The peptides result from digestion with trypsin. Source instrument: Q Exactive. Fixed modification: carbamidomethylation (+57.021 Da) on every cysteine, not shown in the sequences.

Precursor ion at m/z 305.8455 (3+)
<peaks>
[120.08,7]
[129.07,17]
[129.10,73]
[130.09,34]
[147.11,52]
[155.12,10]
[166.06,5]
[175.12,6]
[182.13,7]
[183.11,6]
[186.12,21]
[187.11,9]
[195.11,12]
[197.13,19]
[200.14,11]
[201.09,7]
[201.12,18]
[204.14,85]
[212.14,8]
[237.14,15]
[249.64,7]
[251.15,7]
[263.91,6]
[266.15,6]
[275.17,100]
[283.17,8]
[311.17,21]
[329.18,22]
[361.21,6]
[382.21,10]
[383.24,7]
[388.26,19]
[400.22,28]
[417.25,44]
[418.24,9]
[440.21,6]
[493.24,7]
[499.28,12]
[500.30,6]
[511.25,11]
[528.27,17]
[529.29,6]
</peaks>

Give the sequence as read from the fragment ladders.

Precursor record: m/z 305.8455 | charge 3+ | neutral mass 914.515 Da.

The y ladder begins at 19.018 (water plus a proton) and is read from the C-terminus:
y1 147.11: +128.09 = K
y2 204.14: +57.03 = G
y3 275.17: +71.03 = A
y4 388.26: +113.09 = L/I
Difference between MH+ and the last y ion: 527.26 = residues left unassigned

For the b series, read from the N-terminus and start from a proton (1.007):
b2 200.14: +199.13 = a gap that fits A + K (order open)
b3 329.18: +129.04 = E
b4 400.22: +71.04 = A
b5 528.27: +128.05 = Q

What the steps support is <199.13>EAQLAGK; they leave the rest open. Each L may be isoleucine.

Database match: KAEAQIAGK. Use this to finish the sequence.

Gap 199.13 -> KA (199.132)
Whole peptide: calculated 914.519 Da, measured 914.515.

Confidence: confident, 99%
Explained peaks: 147.11 (y1), 204.14 (y2), 275.17 (y3), 388.26 (y4), 200.14 (b2), 329.18 (b3), 400.22 (b4), 528.27 (b5), 129.10 (y1-H2O), 130.09 (y1-NH3), 186.12 (y2-H2O), 187.11 (y2-NH3), 499.28 (y5-NH3), 182.13 (b2-H2O), 183.11 (b2-NH3), 311.17 (b3-H2O), 382.21 (b4-H2O), 511.25 (b5-NH3), 129.07 (internal-AG), 201.09 (internal-AE)